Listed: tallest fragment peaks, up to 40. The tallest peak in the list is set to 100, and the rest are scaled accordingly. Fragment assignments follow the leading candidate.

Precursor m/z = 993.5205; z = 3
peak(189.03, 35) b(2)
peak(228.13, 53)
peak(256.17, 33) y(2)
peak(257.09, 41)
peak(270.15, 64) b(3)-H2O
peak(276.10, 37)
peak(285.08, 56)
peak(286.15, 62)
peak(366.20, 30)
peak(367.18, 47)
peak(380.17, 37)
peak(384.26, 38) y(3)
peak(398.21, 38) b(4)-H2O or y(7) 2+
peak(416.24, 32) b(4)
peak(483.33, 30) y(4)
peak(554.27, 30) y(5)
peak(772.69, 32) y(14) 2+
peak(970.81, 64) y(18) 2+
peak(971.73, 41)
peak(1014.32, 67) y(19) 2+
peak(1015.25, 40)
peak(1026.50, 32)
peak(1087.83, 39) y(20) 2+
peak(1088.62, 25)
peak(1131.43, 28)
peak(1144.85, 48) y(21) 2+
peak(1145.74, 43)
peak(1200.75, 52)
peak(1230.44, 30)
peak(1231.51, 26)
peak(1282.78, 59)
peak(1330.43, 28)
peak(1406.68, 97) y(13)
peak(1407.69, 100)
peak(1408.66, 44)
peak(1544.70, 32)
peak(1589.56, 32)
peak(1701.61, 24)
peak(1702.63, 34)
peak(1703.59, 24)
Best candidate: TSVQFQNFSPTVVHPGDLQTQLAVQTK[Label:13C(6)15N(2)]
Est. probability: 99%
Mods: a heavy SILAC label on K27 | Formula: C126[13C]6H208N34[15N]2O42 | Calculated mass: 2977.5389 Da | Error: +0.3 ppm | Cleavages seen: 12 of 26 | Protein match: AP-2 complex subunit alpha-1 (AP2A1, O95782) | Position in protein: 784-810 | Organism: Homo sapiens

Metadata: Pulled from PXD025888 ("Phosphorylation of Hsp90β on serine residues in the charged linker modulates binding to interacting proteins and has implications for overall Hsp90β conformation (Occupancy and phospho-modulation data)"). The sample originates from Homo sapiens. MS/MS acquired on Orbitrap Fusion. Fragment masses are of low resolution, good to about 0.5 m/z.